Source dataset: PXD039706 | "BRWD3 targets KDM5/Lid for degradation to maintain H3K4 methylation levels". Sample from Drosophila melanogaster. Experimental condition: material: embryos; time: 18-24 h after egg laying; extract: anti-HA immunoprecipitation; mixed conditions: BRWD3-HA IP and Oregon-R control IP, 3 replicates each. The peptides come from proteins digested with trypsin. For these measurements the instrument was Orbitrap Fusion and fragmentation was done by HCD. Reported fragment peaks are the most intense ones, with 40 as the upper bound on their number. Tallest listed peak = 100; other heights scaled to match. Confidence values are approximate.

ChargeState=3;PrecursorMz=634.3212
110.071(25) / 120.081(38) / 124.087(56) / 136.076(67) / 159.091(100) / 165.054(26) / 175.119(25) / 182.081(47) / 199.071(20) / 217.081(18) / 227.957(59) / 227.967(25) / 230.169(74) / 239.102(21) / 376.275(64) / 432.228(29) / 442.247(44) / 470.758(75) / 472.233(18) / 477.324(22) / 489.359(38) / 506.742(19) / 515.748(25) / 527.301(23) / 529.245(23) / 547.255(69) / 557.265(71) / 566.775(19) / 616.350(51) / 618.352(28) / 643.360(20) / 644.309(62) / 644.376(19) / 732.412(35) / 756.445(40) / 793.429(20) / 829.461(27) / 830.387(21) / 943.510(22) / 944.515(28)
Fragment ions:
175.119,y1
943.510,y8
432.228,b2
547.255,b3
644.309,b4
830.387,b5
529.245,b3-18
110.071,H immonium
120.081,F immonium
159.091,W immonium
230.169,tag ion
Suggested sequence: (+229.16)-SDDPWQAAQTFIHR (probable)
Modified residues: a TMT 6/10/11-plex tag on the N-terminus
Formula: C82[13C]4H126N23[15N]O25
Error: -0.7 ppm
Explained intensity: 32%
Bonds covered: 6 of 13
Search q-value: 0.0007
Source protein: Phospholipase A2 activator protein, isoform A (Plap, Q9VPY2)
Organism: Drosophila melanogaster